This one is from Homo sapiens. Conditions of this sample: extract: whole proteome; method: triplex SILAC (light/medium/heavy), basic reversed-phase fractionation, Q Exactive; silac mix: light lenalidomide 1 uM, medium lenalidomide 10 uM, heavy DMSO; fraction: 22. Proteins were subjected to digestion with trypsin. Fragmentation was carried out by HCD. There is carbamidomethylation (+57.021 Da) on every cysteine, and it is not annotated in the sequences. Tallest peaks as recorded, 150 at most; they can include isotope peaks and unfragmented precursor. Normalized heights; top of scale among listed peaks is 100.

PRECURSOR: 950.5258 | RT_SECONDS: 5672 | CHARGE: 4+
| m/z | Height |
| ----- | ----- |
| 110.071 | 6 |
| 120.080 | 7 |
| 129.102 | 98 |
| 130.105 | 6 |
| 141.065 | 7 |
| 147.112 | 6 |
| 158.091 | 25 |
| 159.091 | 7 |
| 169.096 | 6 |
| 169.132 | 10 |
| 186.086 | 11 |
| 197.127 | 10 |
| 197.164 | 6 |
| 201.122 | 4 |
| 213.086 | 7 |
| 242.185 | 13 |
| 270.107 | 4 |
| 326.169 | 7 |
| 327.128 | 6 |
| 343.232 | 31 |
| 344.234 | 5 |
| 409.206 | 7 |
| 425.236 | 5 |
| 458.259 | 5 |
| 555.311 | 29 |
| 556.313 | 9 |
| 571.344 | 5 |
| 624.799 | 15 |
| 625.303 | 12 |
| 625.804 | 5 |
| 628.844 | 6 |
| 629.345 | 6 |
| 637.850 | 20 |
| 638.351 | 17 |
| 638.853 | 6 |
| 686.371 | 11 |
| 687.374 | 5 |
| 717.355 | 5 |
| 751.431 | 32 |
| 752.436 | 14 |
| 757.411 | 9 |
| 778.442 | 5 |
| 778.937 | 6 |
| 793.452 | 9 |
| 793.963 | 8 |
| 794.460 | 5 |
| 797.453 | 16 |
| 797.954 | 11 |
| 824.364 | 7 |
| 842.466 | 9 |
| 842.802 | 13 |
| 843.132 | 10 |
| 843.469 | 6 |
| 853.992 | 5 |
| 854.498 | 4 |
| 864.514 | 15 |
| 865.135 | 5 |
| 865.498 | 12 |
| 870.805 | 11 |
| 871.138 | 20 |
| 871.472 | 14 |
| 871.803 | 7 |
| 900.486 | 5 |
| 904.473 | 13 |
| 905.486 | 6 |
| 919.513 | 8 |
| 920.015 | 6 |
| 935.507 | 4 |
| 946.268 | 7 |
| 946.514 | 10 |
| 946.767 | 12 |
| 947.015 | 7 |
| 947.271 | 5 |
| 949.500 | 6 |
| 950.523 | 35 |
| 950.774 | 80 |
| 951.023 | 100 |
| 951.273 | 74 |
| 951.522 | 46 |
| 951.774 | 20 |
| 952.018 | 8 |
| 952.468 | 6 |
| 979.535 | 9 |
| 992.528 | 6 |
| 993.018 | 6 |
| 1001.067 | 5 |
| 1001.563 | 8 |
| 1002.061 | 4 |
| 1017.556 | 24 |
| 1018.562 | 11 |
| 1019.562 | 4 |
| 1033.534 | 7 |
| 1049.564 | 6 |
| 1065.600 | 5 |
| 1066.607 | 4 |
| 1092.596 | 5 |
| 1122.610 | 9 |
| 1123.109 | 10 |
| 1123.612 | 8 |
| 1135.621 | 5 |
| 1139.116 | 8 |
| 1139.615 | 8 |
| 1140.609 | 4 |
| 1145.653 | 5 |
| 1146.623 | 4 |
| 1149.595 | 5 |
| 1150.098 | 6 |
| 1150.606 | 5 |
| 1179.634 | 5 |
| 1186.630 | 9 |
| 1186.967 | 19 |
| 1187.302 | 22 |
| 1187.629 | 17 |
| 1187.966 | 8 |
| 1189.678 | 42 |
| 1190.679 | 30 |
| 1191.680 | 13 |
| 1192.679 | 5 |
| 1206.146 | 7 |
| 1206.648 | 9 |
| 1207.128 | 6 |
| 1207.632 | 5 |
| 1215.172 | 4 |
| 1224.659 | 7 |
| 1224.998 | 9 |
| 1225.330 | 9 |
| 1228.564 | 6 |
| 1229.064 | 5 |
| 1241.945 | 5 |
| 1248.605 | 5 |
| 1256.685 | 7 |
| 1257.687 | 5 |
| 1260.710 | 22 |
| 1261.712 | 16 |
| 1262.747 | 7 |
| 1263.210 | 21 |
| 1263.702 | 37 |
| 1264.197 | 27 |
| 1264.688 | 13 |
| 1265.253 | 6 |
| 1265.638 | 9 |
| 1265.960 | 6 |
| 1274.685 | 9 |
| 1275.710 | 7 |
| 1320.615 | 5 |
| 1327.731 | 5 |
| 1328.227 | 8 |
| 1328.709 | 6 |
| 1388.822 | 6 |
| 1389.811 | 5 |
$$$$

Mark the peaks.
- 120.080: immonium F
- 129.102: y1-H2O
- 130.105: y1-H2O isotope
- 147.112: y1
- 158.091: internal AN-CO
- 169.096: internal PA
- 169.132: internal PV-CO
- 186.086: internal AN
- 197.127: internal PV
- 201.122: internal IS
- 213.086: internal PD
- 242.185: b2
- 326.169: internal PLD
- 343.232: y3
- 344.234: y3 isotope
- 409.206: internal PVPD
- 425.236: internal DIPV
- 458.259: b4
- 555.311: y5
- 556.313: y5 isotope
- 571.344: b5
- 628.844: b11-H2O 2+
- 629.345: b11-NH3 2+
- 637.850: b11 2+
- 638.351: b11 2+ isotope
- 638.853: b11 2+ 2nd isotope
- 686.371: b6
- 687.374: b6 isotope
- 751.431: y7
- 752.436: y7 isotope
- 757.411: b7
- 778.442: b14 2+
- 778.937: b14 2+ isotope
- 842.466: y24 3+
- 842.802: y24 3+ isotope
- 843.132: y24 3+ 2nd isotope
- 843.469: y24 3+ 3rd isotope
- 864.514: y8
- 870.805: b24 3+
- 871.138: b24 3+ isotope
- 871.472: b24 3+ 2nd isotope
- 871.803: b24 3+ 3rd isotope
- 904.473: b8
- 935.507: b17 2+
- 946.268: parent-NH3 4+
- 946.514: parent-NH3 4+ isotope
- 946.767: parent-NH3 4+ 2nd isotope
- 947.015: parent-NH3 4+ 3rd isotope
- 950.523: parent 4+
- 950.774: parent 4+ isotope
- 951.023: parent 4+ 2nd isotope
- 951.273: parent 4+ 3rd isotope
- 979.535: y9
- 992.528: b18 2+
- 1001.067: y19 2+
- 1001.563: y19 2+ isotope
- 1002.061: y19 2+ 2nd isotope
- 1017.556: b9
- 1018.562: b9 isotope
- 1019.562: b9 2nd isotope
- 1065.600: y20 2+
- 1122.610: y21 2+
- 1123.109: y21 2+ isotope
- 1123.612: y21 2+ 2nd isotope
- 1145.653: b10
- 1149.595: b21 2+
- 1150.098: b21 2+ isotope
- 1150.606: b21 2+ 2nd isotope
- 1186.630: y33 3+
- 1186.967: y33 3+ isotope
- 1187.302: y33 3+ 2nd isotope
- 1187.629: y33 3+ 3rd isotope
- 1189.678: y11
- 1190.679: y11 isotope
- 1191.680: y11 2nd isotope
- 1192.679: y11 3rd isotope
- 1206.146: b22 2+
- 1206.648: b22 2+ isotope
- 1256.685: b11-H2O
- 1257.687: b11-H2O isotope
- 1260.710: y12
- 1261.712: y12 isotope
- 1263.210: y24 2+
- 1263.702: y24 2+ isotope
- 1264.197: y24 2+ 2nd isotope
- 1264.688: y24 2+ 3rd isotope
- 1274.685: b11
- 1327.731: y25 2+
- 1328.227: y25 2+ isotope
- 1388.822: y13

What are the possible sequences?
1) KISELDAFLKEPALNEANLSNLKAPLDIPVPDPVK: confident, 99%

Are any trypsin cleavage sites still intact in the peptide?
3 (after K1, K10 and K23).

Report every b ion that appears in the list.
b2, b4, b5, b6, b7, b8, b9, b10, b11, b14, b17, b18, b21, b22 and b24.

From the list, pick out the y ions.
y1, y3, y5, y7, y8, y9, y11, y12, y13, y19, y20, y21, y24, y25 and y33.